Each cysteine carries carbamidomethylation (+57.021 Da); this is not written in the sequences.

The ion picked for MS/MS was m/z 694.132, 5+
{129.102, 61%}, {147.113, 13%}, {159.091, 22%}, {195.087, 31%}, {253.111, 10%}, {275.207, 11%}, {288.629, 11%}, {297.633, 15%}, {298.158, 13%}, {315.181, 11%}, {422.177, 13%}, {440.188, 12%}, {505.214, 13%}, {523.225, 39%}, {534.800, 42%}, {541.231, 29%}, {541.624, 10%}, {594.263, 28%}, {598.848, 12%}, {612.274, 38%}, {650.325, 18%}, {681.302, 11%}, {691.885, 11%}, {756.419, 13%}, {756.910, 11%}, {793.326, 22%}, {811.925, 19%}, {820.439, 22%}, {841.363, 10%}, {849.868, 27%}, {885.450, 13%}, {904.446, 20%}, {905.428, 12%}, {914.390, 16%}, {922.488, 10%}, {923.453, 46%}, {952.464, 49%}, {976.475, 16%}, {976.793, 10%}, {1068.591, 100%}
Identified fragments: 147.113 [y1], 275.207 [y2], 1068.591 [y9], 534.800 [y9++], 598.848 [y10++], 691.885 [y11++], 820.439 [y13++], 904.446 [y22+++], 923.453 [y23+++], 952.464 [y24+++], 195.087 [b2], 440.188 [b5], 541.231 [b6], 612.274 [b7], 793.326 [b16++], 849.868 [b17++], 914.390 [b18++], 129.102 [y1-H2O], 811.925 [y13-NH3++], 422.177 [b5-H2O], 523.225 [b6-H2O], 594.263 [b7-H2O], 297.633 [b7-H2O++], 681.302 [b8-H2O], 841.363 [b17-NH3++], 315.181 [internal WK], 159.091 [imm(W)]
Best hit: GHSGTTASGGENEREDLEQEWKPPDEELIKK (prob. 0.99)
Mods: none; Chemical formula: C146H228N42O56; Monoisotopic mass: 3465.6284 Da; Share of listed intensity explained: 82%; Backbone bonds with an ion: 14 of 30; Protein: La-related protein 6 (LARP6, Q9BRS8); Location: 65-95; Protein's organism: Homo sapiens; Measured neutral mass: 3465.624 Da; Residues the ladder does not order: G1-H2, S3-T5, G10-D16, Q19-E20, P23-I29

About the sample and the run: Sampled organism(s): Homo sapiens. Cleaved with trypsin. Fragmentation = HCD.